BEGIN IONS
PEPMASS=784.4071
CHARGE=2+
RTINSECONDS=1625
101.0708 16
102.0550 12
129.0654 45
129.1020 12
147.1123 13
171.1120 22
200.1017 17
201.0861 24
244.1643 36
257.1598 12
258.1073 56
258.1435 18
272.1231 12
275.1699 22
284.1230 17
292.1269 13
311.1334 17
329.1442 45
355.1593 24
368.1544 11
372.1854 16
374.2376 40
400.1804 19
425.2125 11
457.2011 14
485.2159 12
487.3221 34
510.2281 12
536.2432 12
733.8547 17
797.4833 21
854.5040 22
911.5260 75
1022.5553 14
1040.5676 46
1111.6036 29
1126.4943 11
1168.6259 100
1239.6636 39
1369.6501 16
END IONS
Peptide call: GAEAAGAEGGPNVIVQK
Certainty: 0.99
Chemical formula: C66H110N20O24 | Mass error: -0.3 ppm | Explained intensity: 80% | Bond coverage: 13 of 16 | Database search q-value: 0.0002 | Precursor neutral mass: 1566.800 Da
Peak identities:
147.1123	y1
275.1699	y2
374.2376	y3
487.3221	y4
797.4833	y7
854.5040	y8
911.5260	y9
1040.5676	y10
1111.6036	y11
1168.6259	y12
1239.6636	y13
129.0654	b2
258.1073	b3
329.1442	b4
400.1804	b5
457.2011	b6
129.1020	y1-H2O
257.1598	y2-H2O
258.1435	y2-NH3
1022.5553	y10-H2O
311.1334	b4-H2O
510.2281	b7-H2O
101.0708	a2
372.1854	a5
200.1017	AAG internal
201.0861	AE internal
272.1231	AEA internal
102.0550	Imm-E

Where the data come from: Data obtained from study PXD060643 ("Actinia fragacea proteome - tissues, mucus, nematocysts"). Species sampled: Actinia fragacea. Sample details: extract: SDT buffer protein extract, trypsin digest. Protease used: trypsin. MS instrument: Q Exactive HF.